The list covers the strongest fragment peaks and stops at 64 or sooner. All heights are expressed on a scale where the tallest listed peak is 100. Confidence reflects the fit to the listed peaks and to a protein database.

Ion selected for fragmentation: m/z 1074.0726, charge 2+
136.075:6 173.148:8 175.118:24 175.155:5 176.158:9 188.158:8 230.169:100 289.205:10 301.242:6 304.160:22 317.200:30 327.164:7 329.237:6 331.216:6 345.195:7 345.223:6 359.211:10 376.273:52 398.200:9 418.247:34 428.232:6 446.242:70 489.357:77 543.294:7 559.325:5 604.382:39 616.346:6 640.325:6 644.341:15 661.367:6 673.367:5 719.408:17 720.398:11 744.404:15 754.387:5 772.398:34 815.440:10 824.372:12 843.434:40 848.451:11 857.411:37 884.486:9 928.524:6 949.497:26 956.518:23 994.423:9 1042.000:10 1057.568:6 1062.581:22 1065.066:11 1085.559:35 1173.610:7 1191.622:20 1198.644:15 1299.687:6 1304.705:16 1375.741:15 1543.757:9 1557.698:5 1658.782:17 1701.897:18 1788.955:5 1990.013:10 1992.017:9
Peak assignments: y_1 = 376.273, y_2 = 489.357, y_3 = 604.382, y_4 = 719.408, y_5 = 848.451, y_6 = 949.497, y_7 = 1062.581, y_8 = 1191.622, y_9 = 1304.705, y_10 = 1375.741, y_13 = 1701.897, b_1 = 317.200, b_2 = 446.242, b_3 = 543.294, b_4 = 644.341, b_5 = 772.398, b_6 = 843.434, b_7 = 956.518, b_8 = 1085.559, b_9 = 1198.644, b_10 = 1299.687, b_12 = 1543.757, b_13 = 1658.782, y_8-H2O = 1173.610, b_2-H2O = 428.232, b_5-H2O = 754.387, a_1 = 289.205, a_2 = 418.247, a_4 = 616.346, a_5 = 744.404, a_6 = 815.440, a_7 = 928.524, a_8 = 1057.568, parent-H2O²⁺ = 1065.066, internal-PTQ = 327.164, internal-PTQA = 398.200, internal-PTQALE = 640.325, intact tag = 230.169
Call: [+229.1629]-SEPTQALELTEDDIK[+229.1629], 0.99
PTMs: a TMT 6/10/11-plex tag on the N-terminus and a TMT 6/10/11-plex tag on K15
Monoisotopic mass: 2146.1411 Da
Explained intensity: 77%
Cleavages seen: 14 of 14
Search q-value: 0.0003
Observed mass: 2146.131 Da

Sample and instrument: Proteins were proteolysed with trypsin. Peptides were fragmented with HCD.